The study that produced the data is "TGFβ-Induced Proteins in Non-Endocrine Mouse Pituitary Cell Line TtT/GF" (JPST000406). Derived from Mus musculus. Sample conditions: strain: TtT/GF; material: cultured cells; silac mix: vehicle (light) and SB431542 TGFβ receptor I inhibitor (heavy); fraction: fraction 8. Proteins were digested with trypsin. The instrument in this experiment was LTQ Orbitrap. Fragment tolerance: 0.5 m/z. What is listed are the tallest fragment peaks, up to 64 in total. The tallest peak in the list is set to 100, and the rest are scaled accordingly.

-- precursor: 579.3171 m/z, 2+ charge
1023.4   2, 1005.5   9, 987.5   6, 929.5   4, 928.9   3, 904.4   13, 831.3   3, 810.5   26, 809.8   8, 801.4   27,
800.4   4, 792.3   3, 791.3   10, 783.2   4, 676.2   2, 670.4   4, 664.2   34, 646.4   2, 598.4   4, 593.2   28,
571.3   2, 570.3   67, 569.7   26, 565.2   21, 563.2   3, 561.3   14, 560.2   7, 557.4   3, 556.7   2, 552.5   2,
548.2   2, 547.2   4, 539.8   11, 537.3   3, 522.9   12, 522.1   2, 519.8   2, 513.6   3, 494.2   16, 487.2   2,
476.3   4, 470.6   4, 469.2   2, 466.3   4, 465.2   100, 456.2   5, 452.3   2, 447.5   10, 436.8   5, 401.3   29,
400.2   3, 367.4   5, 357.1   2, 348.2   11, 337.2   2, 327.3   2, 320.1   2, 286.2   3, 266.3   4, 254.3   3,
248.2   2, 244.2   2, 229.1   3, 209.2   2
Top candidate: LDGAHAPELTK(+6.02)
How sure: very high
PTMs: a heavy SILAC label on K11; Theoretical neutral mass: 1156.6184 Da; Cleavages seen: 9 of 10; Taxon: Mus musculus; Order not fixed by the main ion series: P7-E8
Peak labels:
* 229.1 = b2
* 286.2 = b3
* 357.1 = b4
* 401.3 = y7²⁺
* 436.8 = y8²⁺
* 465.2 = y9²⁺
* 476.3 = b5-H2O
* 494.2 = b5
* 522.9 = y10²⁺
* 547.2 = b6-H2O
* 565.2 = b6
* 570.3 = precursor-H2O²⁺
* 593.2 = y5
* 646.4 = y6-H2O
* 664.2 = y6
* 791.3 = b8
* 792.3 = b8 13C
* 801.4 = y7
* 904.4 = b9
* 929.5 = y9
* 987.5 = b10-H2O
* 1005.5 = b10